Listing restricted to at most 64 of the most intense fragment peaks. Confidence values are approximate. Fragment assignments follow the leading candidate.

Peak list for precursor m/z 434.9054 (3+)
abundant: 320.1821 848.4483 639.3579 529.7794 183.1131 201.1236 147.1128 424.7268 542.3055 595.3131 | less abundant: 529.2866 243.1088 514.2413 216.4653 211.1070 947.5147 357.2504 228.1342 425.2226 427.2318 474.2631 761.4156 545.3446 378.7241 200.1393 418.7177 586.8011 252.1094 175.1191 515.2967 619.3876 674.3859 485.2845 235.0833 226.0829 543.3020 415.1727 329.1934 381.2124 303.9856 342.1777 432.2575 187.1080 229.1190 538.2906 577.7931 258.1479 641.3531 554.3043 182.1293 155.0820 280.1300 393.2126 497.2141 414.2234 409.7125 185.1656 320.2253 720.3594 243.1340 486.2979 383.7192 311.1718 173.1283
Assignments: 147.1128 is y1, 200.1393 is a2, 211.1070 is b2-NH3, 228.1342 is b2, 258.1479 is y2-H2O, 342.1777 is int(NQV), 381.2124 is y6++, 424.7268 is y7++, 432.2575 is y3, 474.2631 is y8++, 529.2866 is y9-H2O++, 529.7794 is y9-NH3++, 538.2906 is y9++, 545.3446 is y4, 586.8011 is y10-NH3++, 595.3131 is y10++, 674.3859 is y5, 761.4156 is y6, 848.4483 is y7, 947.5147 is y8
Call: LNQVSSEIREK - 99%
Formula: C54H95N17O20 | Theoretical neutral mass: 1301.6939 Da | Error: +0.3 ppm | Intensity explained: 39% | Cleavages seen: 9 of 10 | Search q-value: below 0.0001 | Taxon: Bos taurus | Residues the ladder does not order: R9-E10

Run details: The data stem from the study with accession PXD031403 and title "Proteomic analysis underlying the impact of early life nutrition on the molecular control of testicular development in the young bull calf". Organism of origin: Bos taurus. Sample details: material: testes parenchyma. The proteins underwent trypsin digestion. Instrument: Q Exactive; fragmentation: HCD.